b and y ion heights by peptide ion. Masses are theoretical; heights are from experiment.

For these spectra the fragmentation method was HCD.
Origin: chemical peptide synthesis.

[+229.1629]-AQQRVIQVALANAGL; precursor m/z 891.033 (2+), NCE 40
132.102	7	y1
189.123	7	y2
260.160	3	y3
301.207	9	b1
429.266	7	b2
527.322	70	b7++
557.324	4	b3
576.856	51	b8++
612.375	100	b9++
612.875	40	y12++
668.917	39	b10++
704.435	17	b11++
713.426	5	b4
761.457	16	b12++
796.975	1	b13++
812.494	2	b5
925.578	4	b6
1053.637	8	b7
1068.641	1	y11
1152.705	4	b8
1223.742	9	b9
1224.742	4	y12
1336.826	3	b10
1407.863	2	b11

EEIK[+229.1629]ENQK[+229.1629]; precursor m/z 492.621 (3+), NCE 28
252.671	4	y2++
259.092	42	b2
309.692	4	y3++
365.221	4	b4++
376.276	100	y1
504.334	77	y2
552.843	88	y5++
609.385	38	y6++
618.377	46	y3
729.434	23	b4
747.420	27	y4
858.477	8	b5

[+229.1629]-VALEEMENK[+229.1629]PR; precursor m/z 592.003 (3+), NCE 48
175.119	42	y1
272.172	49	y2
315.218	3	y3++
329.239	65	b1
400.276	100	b2
502.281	8	y6++
513.360	59	b3
566.803	5	y7++
629.430	2	y3
631.324	2	y8++
642.402	64	b4
687.866	4	y9++
723.385	5	y10++
743.473	24	y4
771.445	39	b5
872.515	6	y5
902.485	6	b6
1003.556	10	y6
1031.528	4	b7
1132.598	7	y7
1145.571	4	b8
1261.641	8	y8
1374.725	2	y9
1445.762	5	y10

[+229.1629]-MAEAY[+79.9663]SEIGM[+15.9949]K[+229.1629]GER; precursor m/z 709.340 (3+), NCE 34
175.119	100	y1
304.162	10	y2
359.724	38	y4++
432.248	34	b2
433.242	18	y5++
461.753	46	y6++
518.295	76	y7++
561.290	43	b3
626.332	5	y9++
632.328	36	b4
718.441	4	y4
783.365	18	y11++
875.357	19	b5
883.419	24	b11++
911.930	2	b12++
922.498	4	y6
962.389	8	b6
976.451	30	b13++
1091.432	34	b7
1204.516	10	b8

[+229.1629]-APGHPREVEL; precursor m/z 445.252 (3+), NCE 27
132.102	24	y1
261.145	1	y2
296.674	33	b4++
301.207	6	b1
371.708	6	y6++
423.251	3	b6++
440.238	3	y7++
455.282	59	b3
487.772	10	b7++
517.275	2	y9++
537.306	27	b8++
592.340	10	b4
601.828	100	b9++
645.357	2	y5
742.409	54	y6

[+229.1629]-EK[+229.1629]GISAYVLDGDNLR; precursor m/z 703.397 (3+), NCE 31
175.119	27	y1
288.203	8	y2
358.739	3	b2++
359.213	7	b1
387.250	8	b3++
402.246	41	y3
443.792	18	b4++
487.308	32	b5++
522.826	50	b6++
574.294	66	y5
604.358	100	b7++
653.892	93	b8++
689.321	45	y6
710.434	38	b9++
767.948	47	b10++
773.492	3	b3
802.405	33	y7
853.972	16	b12++
875.488	7	y14++
901.474	17	y8
910.993	6	b13++
1064.537	15	y9
1135.574	8	y10
1222.606	4	y11
1392.712	4	y13

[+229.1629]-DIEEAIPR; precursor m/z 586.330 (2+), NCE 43
175.119	33	y1
272.172	55	y2
345.197	50	b1
385.256	7	y3
456.293	37	y4
458.281	22	b2
585.336	20	y5
587.324	49	b3
714.378	9	y6
716.366	100	b4
787.404	78	b5
827.462	42	y7
900.488	10	b6

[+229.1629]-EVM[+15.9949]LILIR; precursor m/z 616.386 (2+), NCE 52
175.119	100	y1
288.203	12	y2
359.213	77	b1
401.287	9	y3
458.281	62	b2
514.371	4	y4
605.317	16	b3
627.455	6	y5
718.401	4	b4

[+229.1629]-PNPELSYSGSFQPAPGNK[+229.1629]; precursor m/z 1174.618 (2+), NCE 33
376.276	14	y1
441.266	28	b2
490.319	5	y2
538.319	1	b3
547.340	2	y3
644.393	100	y4
667.361	17	b4
715.430	5	y5
780.445	16	b5
812.483	56	y6
867.477	11	b6
940.541	4	y7
1030.541	8	b7
1087.610	4	y8
1117.573	7	b8
1231.663	4	y10
1261.626	5	b10
1318.695	5	y11
1408.695	5	b11
1481.759	2	y12
1536.753	13	b12
1568.791	3	y13
1704.843	5	b14

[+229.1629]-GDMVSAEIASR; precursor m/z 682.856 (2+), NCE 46
175.119	98	y1
262.151	12	y2
287.192	9	b1
333.188	11	y3
402.219	100	b2
446.272	27	y4
533.259	59	b3
575.315	5	y5
632.328	43	b4
646.352	7	y6
719.360	50	b5
733.384	10	y7
790.397	41	b6
832.452	6	y8
919.439	40	b7
963.493	20	y9

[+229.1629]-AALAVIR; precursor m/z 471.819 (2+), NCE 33
175.119	100	y1
288.203	4	y2
301.207	14	b1
372.244	12	b2
387.271	2	y3
458.309	6	y4
485.328	17	b3
556.366	52	b4
571.393	5	y5
642.430	11	y6
655.434	56	b5
768.518	13	b6

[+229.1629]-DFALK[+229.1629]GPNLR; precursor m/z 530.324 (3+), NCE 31
175.119	66	y1
288.203	7	y2
345.197	37	b1
457.293	13	y6++
492.266	12	b2
499.299	4	y4
513.835	12	y7++
517.326	84	b5++
545.837	54	b6++
549.353	19	y8++
556.320	19	y5
563.303	22	b3
622.887	83	y9++
651.385	100	b8++
676.387	6	b4
707.927	78	b9++
1090.666	2	b6